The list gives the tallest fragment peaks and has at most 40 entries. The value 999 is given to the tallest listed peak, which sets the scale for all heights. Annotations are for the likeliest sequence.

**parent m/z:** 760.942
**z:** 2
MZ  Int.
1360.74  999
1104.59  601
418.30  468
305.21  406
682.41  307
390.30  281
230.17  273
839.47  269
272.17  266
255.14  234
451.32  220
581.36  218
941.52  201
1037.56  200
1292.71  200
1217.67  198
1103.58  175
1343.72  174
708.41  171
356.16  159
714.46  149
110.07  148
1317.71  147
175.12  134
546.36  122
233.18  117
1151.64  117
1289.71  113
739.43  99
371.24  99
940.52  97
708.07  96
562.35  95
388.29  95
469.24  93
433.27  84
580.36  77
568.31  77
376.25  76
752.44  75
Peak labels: 175.12 y1; 272.17 y2; 371.24 y3; 839.47 y8; 940.52 y9; 1103.58 y10; 418.30 b1; 581.36 b2; 682.41 b3; 1037.56 b7; 255.14 y2-NH3; 390.30 a1; 356.16 int. PSGN; 469.24 int. PSGNI; 568.31 int. PSGNIV; 305.21 cleaved tag
Ranking: {"[+304.2071]-LYTPSGNIVPR": "very strong, 99%"}
Mods: a TMTpro tag on the N-terminus
Molecular formula: C63[13C]7H114N16[15N]2O19
Calculated mass: 1519.8683 Da
Share of listed intensity explained: 43%
Backbone bonds with an ion: 7 of 10
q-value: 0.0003
Protein match: Transmembrane protein 177 (Tmem177, Q8BPE4)
Position in protein: 271-281
Measured neutral mass: 1519.869 Da
Order not fixed by the main ion series: P4-N7

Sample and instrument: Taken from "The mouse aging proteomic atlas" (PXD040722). The sample derives from Mus musculus. The sample: strain: C57BL/6J; genotype: wild type; mixed in run: ages 6, 15, 24 and 30 months. Digestion of the proteins employed trypsin. MS used: Orbitrap Fusion Lumos.